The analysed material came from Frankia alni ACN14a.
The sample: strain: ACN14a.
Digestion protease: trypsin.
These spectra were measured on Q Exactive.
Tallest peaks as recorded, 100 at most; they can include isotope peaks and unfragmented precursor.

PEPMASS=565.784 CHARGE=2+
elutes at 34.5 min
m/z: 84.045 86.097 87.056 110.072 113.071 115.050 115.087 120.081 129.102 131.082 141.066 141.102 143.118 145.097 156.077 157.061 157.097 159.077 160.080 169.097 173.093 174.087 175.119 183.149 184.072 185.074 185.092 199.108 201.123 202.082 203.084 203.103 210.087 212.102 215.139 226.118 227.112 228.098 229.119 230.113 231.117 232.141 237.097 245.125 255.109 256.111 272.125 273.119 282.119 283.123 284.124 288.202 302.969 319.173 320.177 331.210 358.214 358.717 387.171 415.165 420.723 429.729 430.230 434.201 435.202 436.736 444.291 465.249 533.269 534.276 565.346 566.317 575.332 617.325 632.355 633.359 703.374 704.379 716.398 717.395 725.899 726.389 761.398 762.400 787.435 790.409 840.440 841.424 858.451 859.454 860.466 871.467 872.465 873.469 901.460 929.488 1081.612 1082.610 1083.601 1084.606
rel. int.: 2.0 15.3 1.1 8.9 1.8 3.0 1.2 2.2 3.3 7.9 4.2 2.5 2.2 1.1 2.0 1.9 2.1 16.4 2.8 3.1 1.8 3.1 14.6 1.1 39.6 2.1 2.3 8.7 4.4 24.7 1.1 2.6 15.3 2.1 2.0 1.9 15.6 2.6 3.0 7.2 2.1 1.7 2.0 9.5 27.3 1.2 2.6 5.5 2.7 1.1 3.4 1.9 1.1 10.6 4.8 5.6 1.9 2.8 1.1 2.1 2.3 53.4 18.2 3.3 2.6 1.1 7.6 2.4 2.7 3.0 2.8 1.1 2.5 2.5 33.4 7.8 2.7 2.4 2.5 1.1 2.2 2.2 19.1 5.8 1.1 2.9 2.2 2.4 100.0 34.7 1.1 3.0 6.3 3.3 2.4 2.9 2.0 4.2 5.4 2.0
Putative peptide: GGSAPEGMLGVR
Posterior probability: 99%
Molecular formula: C46H79N15O16S | Intensity explained: 67% | Organism: Frankia alni | Measured neutral mass: 1129.553 Da | Residues whose order the peaks leave open: G10-V11
Marked peaks: 175.12 -> y1 +R, 331.21 -> y3 +GV, 444.29 -> y4 +L, 575.33 -> y5 +M, 632.36 -> y6 +G, 761.40 -> y7 +E, 858.45 -> y8 +P, 429.73 -> y8++, 929.49 -> y9 +A, 465.25 -> y9++, 115.05 -> b2 +GG, 202.08 -> b3 +S, 273.12 -> b4 +A, 840.44 -> y8-H2O, 841.42 -> y8-NH3, 420.72 -> y8-H2O++, 184.07 -> b3-H2O, 255.11 -> b4-H2O, 87.06 -> a2, 174.09 -> a3, 245.13 -> a4, 129.10 -> int. GV-CO, 141.10 -> int. AP-CO, 157.10 -> int. GV, 169.10 -> int. AP, 284.12 -> int. PEG, 415.17 -> int. PEGM, 84.05 -> E-H2O immonium, 86.10 -> L/I immonium, 185.07 -> b3-H2O iso1, 203.08 -> b3 iso1, 256.11 -> b4-H2O iso1, 430.23 -> y8++ iso1, 633.36 -> y6 iso1, 762.40 -> y7 iso1, 859.45 -> y8 iso1
Probably mixed in: TGAVSGHPLPAGLVDGSR, charge 3, m/z 564.30; its peaks: 159.08 -> b2, 230.11 -> b3, 319.17 -> y3, 434.20 -> y4, 533.27 -> y5, 703.37 -> y7, 871.47 -> y9